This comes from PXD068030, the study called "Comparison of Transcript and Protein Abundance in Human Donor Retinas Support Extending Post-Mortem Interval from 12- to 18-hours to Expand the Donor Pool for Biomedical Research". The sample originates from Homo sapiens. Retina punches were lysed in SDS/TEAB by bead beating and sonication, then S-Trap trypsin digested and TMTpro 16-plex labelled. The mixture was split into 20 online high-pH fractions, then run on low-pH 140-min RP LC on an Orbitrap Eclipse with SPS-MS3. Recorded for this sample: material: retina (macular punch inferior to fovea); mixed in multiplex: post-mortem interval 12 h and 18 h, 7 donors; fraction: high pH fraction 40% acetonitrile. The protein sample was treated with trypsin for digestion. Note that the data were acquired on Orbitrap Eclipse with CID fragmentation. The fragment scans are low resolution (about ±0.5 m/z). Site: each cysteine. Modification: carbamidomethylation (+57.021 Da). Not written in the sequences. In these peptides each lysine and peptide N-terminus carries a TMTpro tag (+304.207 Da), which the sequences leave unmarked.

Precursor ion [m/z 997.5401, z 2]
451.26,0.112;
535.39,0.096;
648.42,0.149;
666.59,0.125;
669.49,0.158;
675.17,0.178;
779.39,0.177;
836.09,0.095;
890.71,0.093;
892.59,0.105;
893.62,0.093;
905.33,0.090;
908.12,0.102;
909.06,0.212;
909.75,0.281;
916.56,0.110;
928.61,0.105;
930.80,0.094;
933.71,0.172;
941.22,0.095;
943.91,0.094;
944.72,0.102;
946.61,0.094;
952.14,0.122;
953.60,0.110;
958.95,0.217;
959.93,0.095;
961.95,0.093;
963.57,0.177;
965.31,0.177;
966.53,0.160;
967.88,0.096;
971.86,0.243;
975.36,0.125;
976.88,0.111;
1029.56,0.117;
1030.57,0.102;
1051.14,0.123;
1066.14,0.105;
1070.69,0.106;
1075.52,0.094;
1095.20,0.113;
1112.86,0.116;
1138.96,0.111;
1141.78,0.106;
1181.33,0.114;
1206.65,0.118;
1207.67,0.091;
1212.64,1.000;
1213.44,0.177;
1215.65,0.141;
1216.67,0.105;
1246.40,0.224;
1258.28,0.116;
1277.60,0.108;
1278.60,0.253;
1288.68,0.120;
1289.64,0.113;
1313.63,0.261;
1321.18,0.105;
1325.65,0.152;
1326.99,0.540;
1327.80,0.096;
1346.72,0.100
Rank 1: MVLMWTSGDAFK, fairly confident
Modified residues: only the fixed ones
Elemental formula: C79[13C]14H146N16[15N]4O23S2
Calculated mass: 1993.0662 Da
Precursor error: -0.3 ppm
Intensity explained: 15%
Cleavages seen: 7 of 11
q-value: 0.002
Organism: Homo sapiens
Neutral mass: 1993.066 Da
Explained peaks: 451.26 = y1, 669.49 = y3, 928.61 = y6, 1029.56 = y7, 1215.65 = y8, 1346.72 = y9, 535.39 = b2, 648.42 = b3, 779.39 = b4, 1325.65 = b9, 1216.67 = y8 iso1